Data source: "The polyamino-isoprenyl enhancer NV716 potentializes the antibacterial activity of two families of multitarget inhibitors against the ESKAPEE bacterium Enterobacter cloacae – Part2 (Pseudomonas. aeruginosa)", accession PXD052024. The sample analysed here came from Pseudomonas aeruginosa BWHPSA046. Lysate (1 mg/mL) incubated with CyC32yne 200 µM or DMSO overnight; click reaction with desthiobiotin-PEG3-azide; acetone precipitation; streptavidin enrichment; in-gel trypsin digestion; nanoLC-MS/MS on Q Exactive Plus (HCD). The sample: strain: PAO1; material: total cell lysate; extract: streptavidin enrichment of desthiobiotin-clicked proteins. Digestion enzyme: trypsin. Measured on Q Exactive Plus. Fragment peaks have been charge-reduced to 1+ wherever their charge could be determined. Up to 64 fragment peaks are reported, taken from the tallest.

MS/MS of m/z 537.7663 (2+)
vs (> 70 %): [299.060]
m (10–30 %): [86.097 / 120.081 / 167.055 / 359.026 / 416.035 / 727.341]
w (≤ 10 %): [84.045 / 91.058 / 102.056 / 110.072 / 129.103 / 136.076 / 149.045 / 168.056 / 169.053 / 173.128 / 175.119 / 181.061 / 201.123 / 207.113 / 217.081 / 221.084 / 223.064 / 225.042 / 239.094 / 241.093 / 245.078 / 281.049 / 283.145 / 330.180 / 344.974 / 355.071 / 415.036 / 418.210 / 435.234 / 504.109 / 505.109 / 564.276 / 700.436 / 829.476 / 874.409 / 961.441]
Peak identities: 175.12 = y1 +R; 435.23 = y3 +PY; 564.28 = y4 +E; 727.34 = y5 +Y; 874.41 = y6 +F; 961.44 = y7 +S; 201.12 = b2 +LS; 418.21 = y3-NH3; 330.18 = b3-H2O; 173.13 = a2; 84.05 = Imm-E-H2O; 86.10 = Imm-L/I; 102.06 = Imm-E; 120.08 = Imm-F; 136.08 = Imm-Y
Sequences that fit: {"LSFYEPYR": "firm"}
Monoisotopic mass: 1073.5182 Da
Error: -0.1 ppm
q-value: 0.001
Observed mass: 1073.518 Da